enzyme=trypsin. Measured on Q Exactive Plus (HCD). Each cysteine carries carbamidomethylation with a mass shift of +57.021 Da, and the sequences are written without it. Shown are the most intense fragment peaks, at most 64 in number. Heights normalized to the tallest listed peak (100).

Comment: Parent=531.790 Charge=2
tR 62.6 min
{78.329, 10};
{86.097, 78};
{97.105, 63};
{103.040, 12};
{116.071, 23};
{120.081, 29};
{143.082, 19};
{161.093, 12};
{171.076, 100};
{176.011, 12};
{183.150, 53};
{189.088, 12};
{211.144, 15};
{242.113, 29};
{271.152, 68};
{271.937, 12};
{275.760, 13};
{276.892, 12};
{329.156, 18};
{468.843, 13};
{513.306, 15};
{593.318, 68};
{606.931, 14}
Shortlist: {"STAPIFSFGK[Label:13C(6)15N(2)]": "weak, 45%"}
Ions assigned: 86.097 imm L/I, 120.081 imm F, 161.093 a2, 171.076 b2-H2O, 183.150 PI-CO internal, 189.088 b2, 211.144 PI internal, 242.113 b3-H2O, 593.318 y5